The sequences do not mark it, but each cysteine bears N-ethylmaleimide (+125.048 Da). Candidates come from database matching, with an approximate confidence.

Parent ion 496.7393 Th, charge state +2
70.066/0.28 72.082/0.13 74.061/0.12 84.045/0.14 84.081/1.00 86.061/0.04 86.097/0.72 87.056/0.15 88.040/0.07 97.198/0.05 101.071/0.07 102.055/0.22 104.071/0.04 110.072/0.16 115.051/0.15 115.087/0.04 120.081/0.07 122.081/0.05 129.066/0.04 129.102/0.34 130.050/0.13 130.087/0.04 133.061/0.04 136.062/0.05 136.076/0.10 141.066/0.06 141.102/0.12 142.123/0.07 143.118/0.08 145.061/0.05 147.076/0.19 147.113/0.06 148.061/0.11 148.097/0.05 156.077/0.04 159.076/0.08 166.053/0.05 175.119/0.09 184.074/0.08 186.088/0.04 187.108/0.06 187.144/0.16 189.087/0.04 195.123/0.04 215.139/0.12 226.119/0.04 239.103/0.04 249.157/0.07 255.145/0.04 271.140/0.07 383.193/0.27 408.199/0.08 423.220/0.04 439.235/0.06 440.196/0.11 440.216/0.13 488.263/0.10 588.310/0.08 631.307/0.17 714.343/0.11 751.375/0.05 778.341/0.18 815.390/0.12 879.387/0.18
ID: ITM[Oxidation]DQSGPK (moderate)
Peak assignments: {"y1": 147.113, "y6": 631.307, "y7": 778.341, "y8": 879.387, "y8^2": 440.196, "b2": 215.139, "y1-18": 129.102, "y1-17": 130.087, "y7-64": 714.343, "y8-64": 815.390, "y8-64^2": 408.199, "a2": 187.144, "immonium P": 70.066, "immonium T": 74.061, "immonium Q-17": 84.045, "immonium K-17": 84.081, "immonium L/I": 86.097, "immonium D": 88.040, "immonium Q": 101.071}

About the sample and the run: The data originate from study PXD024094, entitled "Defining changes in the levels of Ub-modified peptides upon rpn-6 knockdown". The sample material stems from Caenorhabditis elegans. Worms lysed in urea, trypsin digested, diGly (K-ε-GG) antibody enrichment of Ub-peptides, C18 StageTip cleanup, label-free LC-MS/MS on Q Exactive Plus. Conditions of this sample: material: whole worms; genotype: wild type; time: day 5 of adulthood; extract: diGly (K-ε-GG) peptide enrichment; treatment: rpn-6 RNAi. enzyme=trypsin. Fragmented by HCD.